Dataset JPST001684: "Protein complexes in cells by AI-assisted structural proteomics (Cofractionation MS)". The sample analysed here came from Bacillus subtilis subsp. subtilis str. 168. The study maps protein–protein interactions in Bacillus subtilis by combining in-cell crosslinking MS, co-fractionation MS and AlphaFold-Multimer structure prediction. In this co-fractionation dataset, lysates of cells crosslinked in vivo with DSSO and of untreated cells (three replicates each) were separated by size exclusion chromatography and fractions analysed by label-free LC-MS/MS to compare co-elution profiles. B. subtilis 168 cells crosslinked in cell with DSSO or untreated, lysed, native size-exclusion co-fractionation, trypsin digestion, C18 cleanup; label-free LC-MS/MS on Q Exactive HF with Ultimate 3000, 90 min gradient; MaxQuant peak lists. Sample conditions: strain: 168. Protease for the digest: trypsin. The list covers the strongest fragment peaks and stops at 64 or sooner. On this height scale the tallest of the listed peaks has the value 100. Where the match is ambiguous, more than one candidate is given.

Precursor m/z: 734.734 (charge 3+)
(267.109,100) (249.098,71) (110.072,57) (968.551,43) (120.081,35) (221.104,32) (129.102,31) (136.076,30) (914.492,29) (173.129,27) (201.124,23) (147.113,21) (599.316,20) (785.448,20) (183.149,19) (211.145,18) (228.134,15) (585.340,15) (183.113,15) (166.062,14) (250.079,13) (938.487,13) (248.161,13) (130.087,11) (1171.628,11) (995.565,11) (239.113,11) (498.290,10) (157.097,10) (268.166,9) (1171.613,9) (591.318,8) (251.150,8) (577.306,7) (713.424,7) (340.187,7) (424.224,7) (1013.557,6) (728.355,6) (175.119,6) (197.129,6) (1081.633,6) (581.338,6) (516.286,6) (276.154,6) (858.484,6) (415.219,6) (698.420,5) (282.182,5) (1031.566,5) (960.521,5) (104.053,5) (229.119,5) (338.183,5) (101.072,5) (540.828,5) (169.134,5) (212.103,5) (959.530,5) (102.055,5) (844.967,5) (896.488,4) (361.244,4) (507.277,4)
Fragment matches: 102.055 (a1), 110.072 (immonium H), 129.102 (y1-H2O), 130.087 (y1-NH3), 147.113 (y1), 169.134 (int(PV-CO)), 173.129 (int(TV-CO)), 183.113 (int(TV-H2O)), 197.129 (int(PV)), 201.124 (int(TV)), 229.119 (int(ID)), 239.113 (a2), 248.161 (y2), 249.098 (b2-H2O), 251.150 (int(HI)), 267.109 (b2), 338.183 (int(ISH)), 361.244 (y3), 415.219 (b7-H2O 2+), 424.224 (b7 2+), 507.277 (y9 2+), 516.286 (b9 2+), 577.306 (y11-H2O 2+), 581.338 (int(PVRID)), 585.340 (y5), 698.420 (y6), 785.448 (y7), 896.488 (y8-H2O), 914.492 (y8), 959.530 (y18-H2O 2+), 960.521 (b8), 968.551 (y18 2+), 995.565 (y9-H2O), 1013.557 (y9), 1031.566 (b9), 1171.628 (y11)
Rank 1: EHPVRIDIAGTVESISHITK
ID confidence: 0.99
Mods: none
Protein: Uncharacterized zinc protease YmfH (ymfH, O31766)
Protein positions: 166-185
Neutral mass: 2201.180 Da
Order taken from the database: E1-H2, P3-D7, G10-T11, S16-H17